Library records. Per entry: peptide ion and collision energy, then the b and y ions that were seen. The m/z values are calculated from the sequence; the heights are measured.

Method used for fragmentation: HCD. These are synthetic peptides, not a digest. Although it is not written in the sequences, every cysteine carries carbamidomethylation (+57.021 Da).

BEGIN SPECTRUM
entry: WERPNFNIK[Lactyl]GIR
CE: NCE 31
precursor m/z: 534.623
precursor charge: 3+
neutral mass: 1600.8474
mass,rel. int. [%],assignment
175.1190,100,y1
273.1739,10,y4^2
288.2030,11,y2
329.7159,2,y5^2
345.2245,45,y3
415.7008,1,b6^2
472.2303,2,b3
472.7223,1,b7^2
529.2643,15,b8^2
545.3406,40,y4
629.3224,2,b9^2
643.8701,8,y10^2
658.4246,13,y5
683.3260,15,b5
708.3913,29,y11^2
772.4676,18,y6
830.3944,5,b6
919.5359,2,y7
944.4373,18,b7
1057.5214,1,b8
1130.6317,1,y9
END SPECTRUM

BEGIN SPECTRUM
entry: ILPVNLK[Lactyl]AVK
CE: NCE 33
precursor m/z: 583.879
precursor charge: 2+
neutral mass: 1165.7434
mass,rel. int. [%],assignment
147.1128,23,y1
227.1754,22,b2
246.1812,5,y2
317.2183,7,y3
324.2282,3,b3
470.7949,81,y8^2
517.3344,16,y4
527.3370,4,y9^2
630.4185,10,y5
744.4614,79,y6
843.5298,39,y7
940.5826,100,y8
END SPECTRUM

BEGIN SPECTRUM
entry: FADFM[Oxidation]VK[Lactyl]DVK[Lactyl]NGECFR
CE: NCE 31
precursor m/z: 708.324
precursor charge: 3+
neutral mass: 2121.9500
mass,rel. int. [%],assignment
175.1190,100,y1
219.1128,30,b2
322.1874,19,y2
334.1397,15,b3
481.2082,17,b4
482.2180,1,y3
491.7242,7,y7^2
521.7311,12,b8^2
628.2436,15,b5
668.2820,21,y5
727.3120,29,b6
728.3448,9,b11^2
821.8818,9,y12^2
895.4160,3,y13^2
927.4280,16,b7
952.9295,9,y14^2
982.4411,1,y7
1042.4550,4,b8
1141.5234,17,b9
1341.6395,3,b10
1455.6825,4,b11
END SPECTRUM

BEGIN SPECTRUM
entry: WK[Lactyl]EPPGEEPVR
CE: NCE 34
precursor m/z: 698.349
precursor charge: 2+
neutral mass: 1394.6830
mass,rel. int. [%],assignment
175.1190,25,y1
371.2401,9,y3
387.2027,25,b2
392.2034,8,y7^2
440.7298,26,y8^2
500.2827,5,y4
516.2453,13,b3
686.3468,7,y6
783.3995,21,y7
880.4523,100,y8
1009.4949,29,y9
1209.6110,7,y10
END SPECTRUM

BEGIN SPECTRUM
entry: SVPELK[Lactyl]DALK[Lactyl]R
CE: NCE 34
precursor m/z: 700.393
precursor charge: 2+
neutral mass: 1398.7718
mass,rel. int. [%],assignment
175.1190,42,y1
187.1077,6,b2
284.1605,9,b3
375.2350,10,y2
488.3191,7,y3
494.2953,6,y7^2
559.3562,26,y4
607.3430,100,y9^2
674.3832,52,y5
874.4993,49,y6
987.5833,65,y7
1116.6259,27,y8
1213.6787,46,y9
END SPECTRUM

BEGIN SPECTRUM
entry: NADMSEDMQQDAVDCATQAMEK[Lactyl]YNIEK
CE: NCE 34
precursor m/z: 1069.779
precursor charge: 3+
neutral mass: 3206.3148
mass,rel. int. [%],assignment
147.1128,54,y1
186.0873,66,b2
276.1554,52,y2
301.1143,66,b3
389.2395,24,y3
432.1548,27,b4
503.2824,84,y4
666.3457,78,y5
763.2563,36,b7
866.4618,60,y6
894.2968,18,b8
995.5044,44,y7
1126.5449,95,y8
1197.5820,100,y9
1325.6406,23,y10
1426.6882,27,y11
END SPECTRUM

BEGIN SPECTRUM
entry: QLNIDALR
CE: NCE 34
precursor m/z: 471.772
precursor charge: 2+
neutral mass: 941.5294
mass,rel. int. [%],assignment
175.1190,71,y1
242.1499,18,b2
288.2030,20,y2
359.2401,20,y3
474.2671,100,y4
587.3511,25,y5
END SPECTRUM

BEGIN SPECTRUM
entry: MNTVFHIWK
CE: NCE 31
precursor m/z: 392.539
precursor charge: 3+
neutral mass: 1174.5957
mass,rel. int. [%],assignment
147.1128,63,y1
223.6417,1,y3^2
246.0907,23,b2
292.1712,15,y4^2
333.1921,77,y2
365.7054,39,y5^2
415.2396,25,y6^2
446.2068,1,b4
446.2762,49,y3
465.7634,28,y7^2
522.7849,10,y8^2
583.3351,45,y4
730.4035,100,y5
829.4719,45,y6
843.4182,2,b7
930.5196,7,y7
END SPECTRUM

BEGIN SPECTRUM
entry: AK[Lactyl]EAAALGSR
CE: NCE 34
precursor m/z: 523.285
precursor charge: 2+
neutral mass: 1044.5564
mass,rel. int. [%],assignment
175.1190,11,y1
262.1510,2,y2
272.1605,29,b2
319.1725,8,y3
392.7136,3,b8^2
401.2031,14,b3
432.2565,8,y4
472.2402,3,b4
487.7669,4,y9^2
503.2936,14,y5
543.2773,1,b5
574.3307,23,y6
614.3144,1,b6
645.3679,49,y7
727.3985,1,b7
774.4105,100,y8
784.4199,2,b8
974.5266,1,y9
END SPECTRUM